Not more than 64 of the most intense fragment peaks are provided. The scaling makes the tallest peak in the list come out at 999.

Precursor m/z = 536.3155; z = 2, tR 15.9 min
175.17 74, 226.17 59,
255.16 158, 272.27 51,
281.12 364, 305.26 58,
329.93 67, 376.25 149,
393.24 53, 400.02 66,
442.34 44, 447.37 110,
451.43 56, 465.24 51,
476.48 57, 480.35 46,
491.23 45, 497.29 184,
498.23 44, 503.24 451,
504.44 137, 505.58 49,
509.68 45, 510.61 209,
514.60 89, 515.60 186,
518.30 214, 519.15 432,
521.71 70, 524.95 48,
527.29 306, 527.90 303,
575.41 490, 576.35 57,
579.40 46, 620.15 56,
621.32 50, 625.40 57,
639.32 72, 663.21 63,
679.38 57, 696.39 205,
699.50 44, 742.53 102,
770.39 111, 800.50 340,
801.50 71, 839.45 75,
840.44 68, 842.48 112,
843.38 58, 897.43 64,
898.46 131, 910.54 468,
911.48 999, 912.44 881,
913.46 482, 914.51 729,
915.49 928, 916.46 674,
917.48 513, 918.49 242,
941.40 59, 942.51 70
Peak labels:
| m/z | ion |
|---|---|
| 175.17 | y_1 |
| 272.27 | y_2 |
| 497.29 | y_4 |
| 625.40 | y_5 |
| 696.39 | y_6 |
| 376.25 | b_1 |
| 447.37 | b_2 |
| 575.41 | b_3 |
| 800.50 | b_5 |
| 897.43 | b_6 |
| 255.16 | y_2-NH3 |
| 480.35 | y_4-NH3 |
| 679.38 | y_6-NH3 |
| 527.29 | precursor-H2O²⁺ |
| 498.23 | y_4 M+1 |
| 576.35 | b_3 M+1 |
| 801.50 | b_5 M+1 |
Plausible peptides:
1. (tmtpro)-AAQPQPR, probability 99%
PTMs: a TMTpro tag on the N-terminus | Chemical formula: C40[13C]7H79N13[15N]2O13 | Monoisotopic mass: 1070.6157 Da | Error: +0.7 ppm | Share of listed intensity explained: 19% | Cleavages seen: 5 of 6 | Protein's organism: Rattus norvegicus

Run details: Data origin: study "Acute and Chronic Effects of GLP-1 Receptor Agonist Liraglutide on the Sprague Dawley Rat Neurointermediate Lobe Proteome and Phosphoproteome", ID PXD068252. The sample was taken from Rattus norvegicus. Conditions of this sample: material: neurointermediate lobe of pituitary; strain: Sprague Dawley; fraction: 10. The enzyme used for digestion was trypsin. Measured on Orbitrap Fusion Lumos (CID). Fragments were measured at unit resolution, so match them within 0.5 m/z.